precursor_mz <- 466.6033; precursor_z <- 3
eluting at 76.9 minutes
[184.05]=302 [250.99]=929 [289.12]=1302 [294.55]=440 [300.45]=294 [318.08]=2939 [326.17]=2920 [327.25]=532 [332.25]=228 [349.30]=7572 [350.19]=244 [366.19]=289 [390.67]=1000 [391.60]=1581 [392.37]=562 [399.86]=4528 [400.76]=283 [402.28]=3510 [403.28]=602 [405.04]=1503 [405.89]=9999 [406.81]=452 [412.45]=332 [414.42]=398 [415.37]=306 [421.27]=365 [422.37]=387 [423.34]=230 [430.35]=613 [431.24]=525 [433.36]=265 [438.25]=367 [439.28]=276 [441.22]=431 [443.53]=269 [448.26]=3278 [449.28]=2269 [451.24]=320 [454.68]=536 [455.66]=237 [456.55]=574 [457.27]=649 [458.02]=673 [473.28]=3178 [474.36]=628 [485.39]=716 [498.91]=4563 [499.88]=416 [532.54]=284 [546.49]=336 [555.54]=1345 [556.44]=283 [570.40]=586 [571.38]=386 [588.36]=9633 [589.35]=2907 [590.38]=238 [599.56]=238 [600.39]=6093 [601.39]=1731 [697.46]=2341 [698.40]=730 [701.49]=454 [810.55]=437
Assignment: [TMT6plex]-AIADPLDALNR - very high
Matched intensity: 69%
Bond coverage: 8 of 10
Observed mass: 1396.788 Da
Stretches of unproven order: A1-I2, N10-R11
Interpreted peaks:
  289.12 y2+
  349.30 b5++
  390.67 y7-H2O++
  399.86 y7++
  402.28 y3+
  403.28 y3+ isotope
  405.89 b6++
  414.42 b2+
  473.28 y4+
  474.36 y4+ isotope
  485.39 b3+
  498.91 b8++
  555.54 b9++
  588.36 y5+
  589.35 y5+ isotope
  600.39 b4+
  601.39 b4+ isotope
  697.46 b5+
  698.40 b5+ isotope
  701.49 y6+
  810.55 b6+

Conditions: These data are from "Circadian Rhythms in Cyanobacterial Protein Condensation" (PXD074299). Sample source (organism): Synechococcus elongatus PCC 7942 = FACHB-805. Proteolytic enzyme: trypsin. Fragment spectra were generated by CID and measured on Orbitrap Fusion Lumos. Fragment tolerance: 0.5 m/z.